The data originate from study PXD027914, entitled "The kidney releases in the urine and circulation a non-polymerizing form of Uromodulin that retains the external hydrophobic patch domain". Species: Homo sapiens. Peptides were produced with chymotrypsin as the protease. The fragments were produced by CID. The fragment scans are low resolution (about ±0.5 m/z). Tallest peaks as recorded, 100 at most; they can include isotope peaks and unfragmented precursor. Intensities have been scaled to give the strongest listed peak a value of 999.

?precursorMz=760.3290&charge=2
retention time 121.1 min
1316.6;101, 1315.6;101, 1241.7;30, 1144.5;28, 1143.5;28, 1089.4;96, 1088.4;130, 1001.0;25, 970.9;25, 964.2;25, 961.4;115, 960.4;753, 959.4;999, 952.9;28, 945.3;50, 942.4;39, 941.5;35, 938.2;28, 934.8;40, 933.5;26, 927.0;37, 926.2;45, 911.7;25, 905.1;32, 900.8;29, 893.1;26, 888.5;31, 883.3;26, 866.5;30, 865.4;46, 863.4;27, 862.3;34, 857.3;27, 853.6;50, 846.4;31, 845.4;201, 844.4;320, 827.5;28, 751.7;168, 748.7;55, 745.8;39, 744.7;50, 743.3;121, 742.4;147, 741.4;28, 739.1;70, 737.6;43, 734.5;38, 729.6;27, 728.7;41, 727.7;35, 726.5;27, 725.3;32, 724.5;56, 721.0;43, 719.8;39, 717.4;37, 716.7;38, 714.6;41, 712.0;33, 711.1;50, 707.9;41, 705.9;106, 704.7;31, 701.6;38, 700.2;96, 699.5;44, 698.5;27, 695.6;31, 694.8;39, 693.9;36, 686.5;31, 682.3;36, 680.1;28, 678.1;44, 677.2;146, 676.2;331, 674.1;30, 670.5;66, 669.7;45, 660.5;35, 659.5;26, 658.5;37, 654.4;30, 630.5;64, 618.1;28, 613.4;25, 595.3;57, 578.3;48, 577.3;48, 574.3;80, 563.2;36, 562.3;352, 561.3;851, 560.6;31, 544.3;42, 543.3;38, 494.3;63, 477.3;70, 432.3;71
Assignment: FVGQEPWDPSGDW, probability 99%
Mods: none
Formula: C71H90N16O22
Calculated mass: 1518.6416 Da
Bond coverage: 6 of 12
Protein: Carboxymethylenebutenolidase homolog (CMBL, Q96DG6)
Protein positions: 79-91
Measured neutral mass: 1518.643 Da
Order taken from the database: F1-Q4, D8-S10, G11-D12
Matched peaks: 432.3 is b4+ | 544.3 is b5-NH3+ | 561.3 is y5+ or b5+ | 676.2 is y6+ | 677.2 is y6+ 13C | 844.4 is b7+ | 845.4 is b7+ 13C | 862.3 is y7+ | 942.4 is b8-NH3+ | 959.4 is y8+ | 960.4 is y8+ 13C | 1088.4 is y9+ | 1089.4 is y9+ 13C | 1143.5 is b10+ | 1315.6 is b12+ | 1316.6 is b12+ 13C